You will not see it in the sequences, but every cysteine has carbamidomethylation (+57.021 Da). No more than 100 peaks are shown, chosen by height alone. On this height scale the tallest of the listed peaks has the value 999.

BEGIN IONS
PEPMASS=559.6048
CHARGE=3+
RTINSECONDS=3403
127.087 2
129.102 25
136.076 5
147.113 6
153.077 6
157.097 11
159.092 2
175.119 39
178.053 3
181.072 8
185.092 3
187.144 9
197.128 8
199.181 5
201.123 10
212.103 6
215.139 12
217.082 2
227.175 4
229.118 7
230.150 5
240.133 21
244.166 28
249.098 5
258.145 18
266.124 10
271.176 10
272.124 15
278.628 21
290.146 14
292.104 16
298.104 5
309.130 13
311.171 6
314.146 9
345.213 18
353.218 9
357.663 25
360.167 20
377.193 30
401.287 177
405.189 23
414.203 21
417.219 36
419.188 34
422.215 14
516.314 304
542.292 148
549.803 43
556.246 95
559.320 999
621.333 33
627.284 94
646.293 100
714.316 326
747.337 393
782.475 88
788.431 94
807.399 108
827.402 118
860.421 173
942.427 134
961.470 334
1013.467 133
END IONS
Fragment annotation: 153.077 a1 | 175.119 y1 | 181.072 b1 | 278.628 y4^2+ | 290.146 y2 | 292.104 b2-NH3 | 309.130 b2 | 314.146 y5^2+ | 357.663 y6^2+ | 405.189 b3-NH3 | 414.203 y7^2+ | 419.188 y3 | 422.215 b3 | 556.246 y4 | 627.284 y5 | 714.316 y6 | 827.402 y7 | 942.427 y8 | 1013.467 y9
ID: (+43.01)-HQLLEADISAHEDR (high, 90%)
Mods: carbamylation on the N-terminus
Molecular formula: C69H109N23O26
Theoretical neutral mass: 1675.7914 Da
Mass error: +0.7 ppm
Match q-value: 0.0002
From protein: Spectrin alpha chain, non-erythrocytic 1 (SPTAN1, Q13813)
Residues: 1700-1713

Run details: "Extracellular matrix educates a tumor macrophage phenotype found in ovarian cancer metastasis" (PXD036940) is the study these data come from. Taxon: Homo sapiens. Proteolytic enzyme: trypsin. Acquisition was done on Q Exactive.